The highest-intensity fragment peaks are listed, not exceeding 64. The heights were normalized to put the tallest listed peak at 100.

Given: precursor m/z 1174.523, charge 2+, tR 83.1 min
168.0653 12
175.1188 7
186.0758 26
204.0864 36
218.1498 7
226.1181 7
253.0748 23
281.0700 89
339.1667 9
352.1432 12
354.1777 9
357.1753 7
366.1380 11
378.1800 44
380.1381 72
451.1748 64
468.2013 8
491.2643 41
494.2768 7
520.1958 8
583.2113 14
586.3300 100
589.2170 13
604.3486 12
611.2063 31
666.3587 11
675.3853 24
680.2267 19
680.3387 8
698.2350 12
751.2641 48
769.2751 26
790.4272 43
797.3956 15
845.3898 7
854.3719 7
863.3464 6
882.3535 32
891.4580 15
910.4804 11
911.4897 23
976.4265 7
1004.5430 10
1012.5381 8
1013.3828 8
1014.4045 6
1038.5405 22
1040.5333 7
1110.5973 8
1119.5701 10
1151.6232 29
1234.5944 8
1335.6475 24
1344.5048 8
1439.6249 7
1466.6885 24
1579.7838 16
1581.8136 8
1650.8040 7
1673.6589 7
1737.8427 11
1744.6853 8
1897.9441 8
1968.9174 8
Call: C[+39.9949]HVAC[+57.0215]SALMTDDLTDAIIC[+57.0215]AK [75%]
What each peak is: b2 281.0700, b3 380.1381, b4 451.1748, b7-H2O 751.2641, y3 378.1800, y4 491.2643, b8 882.3535, b5 611.2063, b7 769.2751, y6 675.3853, y13 1466.6885, y12 1335.6475, a2 253.0748, b6-H2O 680.2267, y14 1579.7838, y8 891.4580, a5 583.2113, y5 604.3486, b6 698.2350, a3 352.1432, y16 1737.8427, y9 1004.5430, y10 1119.5701, b16 1744.6853, b12 1344.5048, HVAC[+57.0215] internal 468.2013, y11 1234.5944, y18 1968.9174, y2 218.1498, y15 1650.8040, b15 1673.6589

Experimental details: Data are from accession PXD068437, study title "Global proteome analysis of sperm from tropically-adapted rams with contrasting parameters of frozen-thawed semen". The biological material was derived from Ovis aries. Sample details: strain: hair sheep. Enzymatic digestion was performed using trypsin. Acquisition was done on Q Exactive Plus.